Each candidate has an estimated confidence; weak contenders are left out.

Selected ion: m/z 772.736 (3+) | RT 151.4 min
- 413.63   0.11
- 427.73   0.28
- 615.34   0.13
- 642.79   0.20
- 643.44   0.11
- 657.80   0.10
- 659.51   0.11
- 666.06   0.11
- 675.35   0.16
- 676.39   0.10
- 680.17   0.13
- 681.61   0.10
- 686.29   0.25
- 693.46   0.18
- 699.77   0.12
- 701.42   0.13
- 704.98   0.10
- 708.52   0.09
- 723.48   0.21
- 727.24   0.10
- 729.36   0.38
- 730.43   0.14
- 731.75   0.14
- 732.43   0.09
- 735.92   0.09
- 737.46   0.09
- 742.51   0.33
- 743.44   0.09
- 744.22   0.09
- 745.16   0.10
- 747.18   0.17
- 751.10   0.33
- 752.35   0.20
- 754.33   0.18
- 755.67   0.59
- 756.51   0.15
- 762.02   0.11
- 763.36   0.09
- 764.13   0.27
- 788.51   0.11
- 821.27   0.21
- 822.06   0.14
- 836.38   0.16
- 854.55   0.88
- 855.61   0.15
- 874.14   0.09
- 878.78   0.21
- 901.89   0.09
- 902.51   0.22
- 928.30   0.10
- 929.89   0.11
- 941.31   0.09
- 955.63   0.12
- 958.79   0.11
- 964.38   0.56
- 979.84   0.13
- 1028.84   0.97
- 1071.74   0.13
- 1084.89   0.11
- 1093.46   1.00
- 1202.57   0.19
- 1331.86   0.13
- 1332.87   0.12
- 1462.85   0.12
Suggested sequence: ELRDQLVPFMEGLLNK[+43.0058]EEI (90%)
PTMs: carbamylation on K16; Molecular formula: C102H166N26O33S; Calculated monoisotopic mass: 2315.1831 Da; Bonds covered: 11 of 18; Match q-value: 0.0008; Residues whose order the peaks leave open: E1-L6, P8-M10
What each peak is:
- 413.63   0.11 <unknown>
- 427.73   0.28 <unknown>
- 615.34   0.13 <b10^2+>
- 642.79   0.20 <unknown>
- 643.44   0.11 <b16^3+>
- 657.80   0.10 <unknown>
- 659.51   0.11 <unknown>
- 666.06   0.11 <unknown>
- 675.35   0.16 <y5>
- 676.39   0.10 <unknown>
- 680.17   0.13 <b11^2+>
- 681.61   0.10 <unknown>
- 686.29   0.25 <unknown>
- 693.46   0.18 <unknown>
- 699.77   0.12 <unknown>
- 701.42   0.13 <unknown>
- 704.98   0.10 <unknown>
- 708.52   0.09 <b12^2+>
- 723.48   0.21 <unknown>
- 727.24   0.10 <unknown>
- 729.36   0.38 <b18^3+>
- 730.43   0.14 <unknown>
- 731.75   0.14 <unknown>
- 732.43   0.09 <unknown>
- 735.92   0.09 <unknown>
- 737.46   0.09 <b6-H2O>
- 742.51   0.33 <unknown>
- 743.44   0.09 <unknown>
- 744.22   0.09 <unknown>
- 745.16   0.10 <unknown>
- 747.18   0.17 <unknown>
- 751.10   0.33 <unknown>
- 752.35   0.20 <unknown>
- 754.33   0.18 <unknown>
- 755.67   0.59 <b6>
- 756.51   0.15 <b6 isotope>
- 762.02   0.11 <unknown>
- 763.36   0.09 <unknown>
- 764.13   0.27 <unknown>
- 788.51   0.11 <y6>
- 821.27   0.21 <unknown>
- 822.06   0.14 <unknown>
- 836.38   0.16 <unknown>
- 854.55   0.88 <b7>
- 855.61   0.15 <b7 isotope>
- 874.14   0.09 <unknown>
- 878.78   0.21 <b15^2+>
- 901.89   0.09 <unknown>
- 902.51   0.22 <unknown>
- 928.30   0.10 <unknown>
- 929.89   0.11 <unknown>
- 941.31   0.09 <unknown>
- 955.63   0.12 <unknown>
- 958.79   0.11 <y8>
- 964.38   0.56 <b16^2+>
- 979.84   0.13 <unknown>
- 1028.84   0.97 <b17^2+>
- 1071.74   0.13 <unknown>
- 1084.89   0.11 <unknown>
- 1093.46   1.00 <b18^2+>
- 1202.57   0.19 <unknown>
- 1331.86   0.13 <unknown>
- 1332.87   0.12 <unknown>
- 1462.85   0.12 <y12>

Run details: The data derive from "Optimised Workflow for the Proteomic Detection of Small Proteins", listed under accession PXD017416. organism=Bacillus subtilis subsp. subtilis str. 168. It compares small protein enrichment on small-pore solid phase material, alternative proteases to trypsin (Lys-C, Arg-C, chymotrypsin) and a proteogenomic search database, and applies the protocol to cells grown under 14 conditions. Sample conditions: strain: 168 trp+; material: cells; extract: Lys-C digest; method: LTQ Orbitrap Elite, CID. Proteins were subjected to digestion with trypsin. Fragmentation = CID. The fragment scans are low resolution (about ±0.5 m/z).